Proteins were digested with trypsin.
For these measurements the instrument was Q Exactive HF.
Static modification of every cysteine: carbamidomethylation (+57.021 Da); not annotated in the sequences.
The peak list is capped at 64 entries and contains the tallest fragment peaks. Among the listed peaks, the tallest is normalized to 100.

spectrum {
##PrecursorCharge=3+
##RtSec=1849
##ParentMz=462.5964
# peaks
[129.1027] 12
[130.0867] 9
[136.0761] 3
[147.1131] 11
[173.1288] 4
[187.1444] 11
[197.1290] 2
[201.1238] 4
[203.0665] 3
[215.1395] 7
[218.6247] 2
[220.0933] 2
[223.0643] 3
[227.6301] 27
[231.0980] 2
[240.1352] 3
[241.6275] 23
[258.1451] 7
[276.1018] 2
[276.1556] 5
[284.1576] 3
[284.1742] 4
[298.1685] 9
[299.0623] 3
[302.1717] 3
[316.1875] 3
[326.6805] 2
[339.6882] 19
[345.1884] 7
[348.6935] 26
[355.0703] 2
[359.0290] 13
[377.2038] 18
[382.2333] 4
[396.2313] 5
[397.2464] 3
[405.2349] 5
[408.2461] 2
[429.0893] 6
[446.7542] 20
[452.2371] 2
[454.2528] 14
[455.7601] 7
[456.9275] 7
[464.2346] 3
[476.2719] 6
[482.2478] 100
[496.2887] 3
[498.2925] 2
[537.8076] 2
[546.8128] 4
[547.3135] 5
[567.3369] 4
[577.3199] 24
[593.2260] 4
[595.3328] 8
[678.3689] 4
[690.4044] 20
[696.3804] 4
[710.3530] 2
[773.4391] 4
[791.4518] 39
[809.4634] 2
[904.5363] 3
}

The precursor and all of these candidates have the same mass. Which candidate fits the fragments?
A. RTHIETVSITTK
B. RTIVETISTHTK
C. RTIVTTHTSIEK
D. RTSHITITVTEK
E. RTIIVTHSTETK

Choice D, RTSHITITVTEK. Tally of matched b and y ions: 2 for A, 1 for B, 7 for C, 19 for D and 2 for E.

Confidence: almost certain
Matched peaks: y1-H2O at 129.1027, y1-NH3 at 130.0867, y1 at 147.1131, int(TV-CO) at 173.1288, int(IT-CO) at 187.1444, int(IT-H2O) at 197.1290, int(TV) at 201.1238, int(IT) at 215.1395, int(TE) at 231.0980, b4++ at 241.6275, y2-H2O at 258.1451, y2 at 276.1556, b5++ at 298.1685, int(TVT) at 302.1717, int(TIT) at 316.1875, b6-H2O++ at 339.6882, b3 at 345.1884, b6++ at 348.6935, y3 at 377.2038, y7++ at 396.2313, b7++ at 405.2349, b8-H2O++ at 446.7542, a4 at 454.2528, b8++ at 455.7601, b4-H2O at 464.2346, y4 at 476.2719, b4 at 482.2478, b9-H2O++ at 496.2887, b10-H2O++ at 546.8128, b10-H2O++ iso1 at 547.3135, a5 at 567.3369, y5 at 577.3199, b5 at 595.3328, b6-H2O at 678.3689, y6 at 690.4044, b6 at 696.3804, y7-H2O at 773.4391, y7 at 791.4518, b7 at 809.4634, y8 at 904.5363